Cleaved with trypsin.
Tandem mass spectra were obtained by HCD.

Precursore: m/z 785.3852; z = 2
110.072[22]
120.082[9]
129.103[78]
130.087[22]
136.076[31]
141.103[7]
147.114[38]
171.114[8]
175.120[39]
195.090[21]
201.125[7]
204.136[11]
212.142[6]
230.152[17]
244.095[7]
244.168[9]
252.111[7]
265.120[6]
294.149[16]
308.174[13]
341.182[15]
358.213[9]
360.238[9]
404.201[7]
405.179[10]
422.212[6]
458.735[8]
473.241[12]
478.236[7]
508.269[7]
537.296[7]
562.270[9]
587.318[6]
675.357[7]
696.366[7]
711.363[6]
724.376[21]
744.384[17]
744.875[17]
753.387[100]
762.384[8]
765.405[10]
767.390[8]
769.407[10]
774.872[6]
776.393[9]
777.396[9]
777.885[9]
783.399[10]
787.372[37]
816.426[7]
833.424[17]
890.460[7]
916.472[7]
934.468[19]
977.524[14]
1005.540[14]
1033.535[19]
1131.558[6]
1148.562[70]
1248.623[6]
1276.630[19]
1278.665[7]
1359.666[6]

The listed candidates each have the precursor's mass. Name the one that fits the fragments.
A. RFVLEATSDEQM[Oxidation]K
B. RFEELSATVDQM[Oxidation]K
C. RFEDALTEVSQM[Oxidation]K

B - RFEELSATVDQM[Oxidation]K.

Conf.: 0.99
Fragment matches: y1 = 147.11, y2 = 294.15, y3 = 422.21, b4 = 562.27, b5 = 675.36, b6 = 762.38, b7 = 833.42, b8 = 934.47, b9 = 1033.54, b10 = 1148.56, b11 = 1276.63, y1-H2O = 129.10, y1-NH3 = 130.09, y2-CH4SO = 230.15, y3-CH4SO = 358.21, y3-H2O = 404.20, y3-NH3 = 405.18, y4-CH4SO = 473.24, b6-H2O = 744.38, b8-H2O = 916.47, b8-H2O^2+ = 458.74, b9-H2O^2+ = 508.27, b10-NH3 = 1131.56, b12-CH4SO = 1359.67, a9 = 1005.54, p-CH4SO^2+ = 753.39, p-H2O^2+ = 776.39, imm. F = 120.08